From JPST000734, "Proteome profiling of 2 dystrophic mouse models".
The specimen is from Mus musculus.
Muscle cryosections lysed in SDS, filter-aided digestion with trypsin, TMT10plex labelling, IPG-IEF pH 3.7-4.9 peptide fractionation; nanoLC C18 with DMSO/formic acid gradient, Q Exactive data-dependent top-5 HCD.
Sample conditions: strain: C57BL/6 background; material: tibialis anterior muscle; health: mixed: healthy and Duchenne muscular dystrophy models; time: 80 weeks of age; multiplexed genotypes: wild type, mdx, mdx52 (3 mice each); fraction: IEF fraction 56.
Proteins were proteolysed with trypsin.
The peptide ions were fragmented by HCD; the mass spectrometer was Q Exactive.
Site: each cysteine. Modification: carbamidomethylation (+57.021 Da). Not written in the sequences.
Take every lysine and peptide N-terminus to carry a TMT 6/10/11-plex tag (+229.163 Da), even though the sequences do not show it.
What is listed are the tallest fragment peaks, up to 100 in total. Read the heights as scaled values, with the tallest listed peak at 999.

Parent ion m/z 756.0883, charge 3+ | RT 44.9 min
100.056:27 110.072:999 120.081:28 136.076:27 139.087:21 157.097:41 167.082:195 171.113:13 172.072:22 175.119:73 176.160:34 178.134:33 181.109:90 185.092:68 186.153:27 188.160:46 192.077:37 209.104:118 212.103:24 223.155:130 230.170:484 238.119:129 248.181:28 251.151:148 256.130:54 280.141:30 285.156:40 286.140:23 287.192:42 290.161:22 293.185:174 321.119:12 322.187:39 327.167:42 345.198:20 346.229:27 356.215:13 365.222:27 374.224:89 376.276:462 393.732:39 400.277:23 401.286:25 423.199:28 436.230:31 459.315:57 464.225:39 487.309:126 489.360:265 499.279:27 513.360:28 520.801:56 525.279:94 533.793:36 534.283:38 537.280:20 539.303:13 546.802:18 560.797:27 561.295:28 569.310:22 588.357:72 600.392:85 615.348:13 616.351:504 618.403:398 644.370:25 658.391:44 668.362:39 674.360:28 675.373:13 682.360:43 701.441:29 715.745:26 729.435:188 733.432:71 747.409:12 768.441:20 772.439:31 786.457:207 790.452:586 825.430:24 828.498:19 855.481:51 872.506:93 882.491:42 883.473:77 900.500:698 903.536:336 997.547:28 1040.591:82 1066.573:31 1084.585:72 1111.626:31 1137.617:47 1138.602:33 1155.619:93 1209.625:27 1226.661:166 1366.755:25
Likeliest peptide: GSLELGNPSAAHLGDELK 0.99
Modifications: only the fixed ones
Error: +2.7 ppm
Explained intensity: 85%
Cleavages seen: 17 of 17
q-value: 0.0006
Protein match: Supervillin (Svil, Q8K4L3)
Protein's organism: Mus musculus
Measured neutral mass: 2265.243 Da
Order not fixed by the main ion series: none
Peak labels: 110.072 (imm. H), 157.097 (internal-PS-CO), 167.082 (internal-PS-H2O), 171.113 (internal-LG), 172.072 (internal-GN), 181.109 (internal-AH-CO), 185.092 (internal-PS), 209.104 (internal-AH), 212.103 (internal-NP), 223.155 (internal-HL-CO), 230.170 (whole tag), 238.119 (internal-PSA-H2O), 251.151 (internal-HL), 256.130 (internal-PSA), 280.141 (internal-AAH), 285.156 (internal-LGN), 286.140 (internal-LGD), 287.192 (b1), 322.187 (internal-AHL), 327.167 (internal-PSAA), 346.229 (a2), 356.215 (b2-H2O), 374.224 (b2), 376.276 (y1), 423.199 (internal-HLGD), 459.315 (a3), 464.225 (internal-PSAAH), 487.309 (b3), 489.360 (y2), 520.801 (y7^2), 588.357 (a4), 600.392 (y3-H2O), 616.351 (b4), 618.403 (y3), 675.373 (y11-NH3^2), 682.360 (b12^2), 701.441 (a5), 729.435 (b5), 733.432 (y4), 768.441 (b6-H2O), 772.439 (y5-H2O), 786.457 (b6), 790.452 (y5), 872.506 (a7), 882.491 (b7-H2O), 883.473 (b7-NH3), 900.500 (b7), 903.536 (y6), 997.547 (b8), 1040.591 (y7), 1066.573 (b9-H2O), 1084.585 (b9), 1111.626 (y8), 1137.617 (b10-H2O), 1138.602 (b10-NH3), 1155.619 (b10), 1209.625 (b11-NH3), 1226.661 (b11), 1366.755 (y11)